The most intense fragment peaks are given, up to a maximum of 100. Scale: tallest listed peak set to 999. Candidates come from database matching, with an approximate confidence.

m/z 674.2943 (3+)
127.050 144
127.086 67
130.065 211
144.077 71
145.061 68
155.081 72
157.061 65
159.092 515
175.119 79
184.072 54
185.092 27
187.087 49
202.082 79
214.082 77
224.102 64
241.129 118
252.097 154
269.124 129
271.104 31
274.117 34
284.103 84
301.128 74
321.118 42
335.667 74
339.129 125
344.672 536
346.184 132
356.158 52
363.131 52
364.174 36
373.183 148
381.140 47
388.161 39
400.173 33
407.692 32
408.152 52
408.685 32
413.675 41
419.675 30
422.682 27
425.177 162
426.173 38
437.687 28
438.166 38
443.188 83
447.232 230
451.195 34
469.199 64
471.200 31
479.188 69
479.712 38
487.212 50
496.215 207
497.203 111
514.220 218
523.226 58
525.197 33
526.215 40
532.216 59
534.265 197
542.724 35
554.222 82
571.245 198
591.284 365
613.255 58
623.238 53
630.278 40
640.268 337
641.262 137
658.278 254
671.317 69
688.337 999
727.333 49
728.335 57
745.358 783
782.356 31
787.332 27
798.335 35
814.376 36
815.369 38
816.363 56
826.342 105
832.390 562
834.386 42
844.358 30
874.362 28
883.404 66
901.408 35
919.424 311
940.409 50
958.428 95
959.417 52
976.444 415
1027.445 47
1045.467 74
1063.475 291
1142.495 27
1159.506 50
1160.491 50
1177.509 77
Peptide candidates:
  [Carbamidomethyl]-NPSSAGSWNSGSSGPGSTGNR - 65%
Identified fragments: 175.119 [y1], 346.184 [y3], 447.232 [y4], 534.265 [y5], 591.284 [y6], 688.337 [y7], 344.672 [y7^2+], 745.358 [y8], 373.183 [y8^2+], 832.390 [y9], 919.424 [y10], 976.444 [y11], 1063.475 [y12], 1177.509 [y13], 269.124 [b2], 356.158 [b3], 443.188 [b4], 514.220 [b5], 571.245 [b6], 658.278 [b7], 844.358 [b8], 671.317 [y7-NH3], 335.667 [y7-H2O^2+], 728.335 [y8-NH3], 364.174 [y8-H2O^2+], 814.376 [y9-H2O], 815.369 [y9-NH3], 407.692 [y9-H2O^2+], 901.408 [y10-H2O], 958.428 [y11-H2O], 959.417 [y11-NH3], 1045.467 [y12-H2O], 1159.506 [y13-H2O], 1160.491 [y13-NH3], 252.097 [b2-NH3], 339.129 [b3-NH3], 425.177 [b4-H2O], 496.215 [b5-H2O], 497.203 [b5-NH3], 554.222 [b6-NH3], 640.268 [b7-H2O], 826.342 [b8-H2O], 144.077 [a1], 241.129 [a2], 816.363 [a8], 127.050 [int(GS-H2O)], 127.086 [int(GP-CO)], 145.061 [int(GS)], 155.081 [int(GP)], 184.072 [int(NS-H2O)], 185.092 [int(PS)], 202.082 [int(NS)], 274.117 [int(SW)], 301.128 [int(WN)], 388.161 [int(SWN)], 487.212 [int(PSSAGS)], 159.092 [W immonium]

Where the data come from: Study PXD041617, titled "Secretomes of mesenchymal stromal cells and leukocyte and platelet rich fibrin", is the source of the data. Taxon: Homo sapiens. Proteins were proteolysed with trypsin. Instrument: LTQ Orbitrap Elite (fragmentation by HCD).